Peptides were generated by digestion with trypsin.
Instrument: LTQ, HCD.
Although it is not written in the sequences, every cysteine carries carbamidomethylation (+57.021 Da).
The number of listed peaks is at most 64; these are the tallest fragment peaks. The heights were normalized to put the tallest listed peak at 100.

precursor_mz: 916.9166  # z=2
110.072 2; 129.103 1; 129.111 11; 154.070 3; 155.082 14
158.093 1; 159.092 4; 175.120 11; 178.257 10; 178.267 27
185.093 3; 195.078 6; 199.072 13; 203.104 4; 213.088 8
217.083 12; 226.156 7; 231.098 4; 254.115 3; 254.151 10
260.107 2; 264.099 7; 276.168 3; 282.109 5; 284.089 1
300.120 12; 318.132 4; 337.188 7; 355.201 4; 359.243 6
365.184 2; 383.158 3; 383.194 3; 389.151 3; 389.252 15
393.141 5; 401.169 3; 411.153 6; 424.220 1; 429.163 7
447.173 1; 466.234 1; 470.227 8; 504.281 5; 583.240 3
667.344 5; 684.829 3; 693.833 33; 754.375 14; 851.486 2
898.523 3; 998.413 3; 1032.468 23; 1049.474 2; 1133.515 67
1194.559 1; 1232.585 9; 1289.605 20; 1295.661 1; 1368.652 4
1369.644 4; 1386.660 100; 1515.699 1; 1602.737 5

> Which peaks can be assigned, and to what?
155.082 int. PG, 158.093 y1-NH3, 175.120 y1, 199.072 int. SE-H2O, 203.104 a2, 213.088 b2-H2O, 217.083 int. SE, 231.098 b2, 254.151 int. PGV, 276.168 y2, 300.120 b3-H2O, 318.132 b3, 355.201 int. PGVT, 383.194 int. EPGV, 389.252 y3, 429.163 b4-H2O, 447.173 b4, 470.227 int. PGVTD, 504.281 y4, 583.240 b6-H2O, 667.344 y5, 684.829 y12-H2O^2+, 693.833 y12^2+, 754.375 y6, 1032.468 y8, 1133.515 y9, 1232.585 y10, 1289.605 y11, 1368.652 y12-H2O, 1369.644 y12-NH3, 1386.660 y12, 1515.699 y13, 1602.737 y14

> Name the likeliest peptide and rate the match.
ETSEPGVTDYSYDLTR (high, 99%)

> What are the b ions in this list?
b2, b3 and b4.

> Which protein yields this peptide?
Nitrogenase molybdenum-iron protein beta chain (RHE_PD00306, Q8KH56), residues 516 to 531; the same sequence is also encoded elsewhere (other genes: 1).

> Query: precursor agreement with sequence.
m/z (calc) = 916.9129; error = +4.1 ppm.

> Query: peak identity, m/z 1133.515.
Peak m/z 1133.515 -> y9: the last 9 residues (TDYSYDLTR), charge 1+.